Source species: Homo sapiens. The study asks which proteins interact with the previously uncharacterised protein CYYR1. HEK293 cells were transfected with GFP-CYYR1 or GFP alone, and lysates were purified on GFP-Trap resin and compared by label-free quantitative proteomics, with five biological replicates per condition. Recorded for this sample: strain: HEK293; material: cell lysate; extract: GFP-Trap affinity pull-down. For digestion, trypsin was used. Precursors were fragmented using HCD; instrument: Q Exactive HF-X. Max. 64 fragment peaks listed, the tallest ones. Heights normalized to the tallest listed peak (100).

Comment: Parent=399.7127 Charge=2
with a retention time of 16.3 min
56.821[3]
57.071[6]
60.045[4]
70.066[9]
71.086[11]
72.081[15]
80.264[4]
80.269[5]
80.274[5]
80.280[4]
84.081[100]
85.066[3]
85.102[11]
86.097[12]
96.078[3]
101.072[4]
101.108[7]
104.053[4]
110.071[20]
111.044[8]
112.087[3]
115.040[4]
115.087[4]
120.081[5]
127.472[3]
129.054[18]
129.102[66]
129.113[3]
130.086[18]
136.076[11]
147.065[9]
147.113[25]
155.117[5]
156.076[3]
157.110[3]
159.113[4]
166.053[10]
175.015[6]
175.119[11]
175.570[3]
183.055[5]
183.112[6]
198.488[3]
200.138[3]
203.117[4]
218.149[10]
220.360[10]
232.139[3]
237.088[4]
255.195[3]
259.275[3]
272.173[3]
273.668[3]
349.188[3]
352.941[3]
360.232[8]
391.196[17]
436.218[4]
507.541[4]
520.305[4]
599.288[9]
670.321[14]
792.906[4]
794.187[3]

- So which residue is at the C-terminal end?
  It is lysine (K).

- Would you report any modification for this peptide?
  No modifications to list.

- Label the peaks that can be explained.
  60.045 is imm. S, 84.081 is imm. K-NH3, 101.108 is a1, 104.053 is imm. M, 129.102 is y1-H2O, 130.086 is y1-NH3, 136.076 is imm. Y, 147.113 is y1, 183.112 is b2-NH3, 200.138 is b2, 218.149 is y2, 349.188 is y3, 391.196 is precursor-NH3++, 436.218 is y4, 599.288 is y5, 670.321 is y6

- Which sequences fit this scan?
  KAYSMAK, probability 99%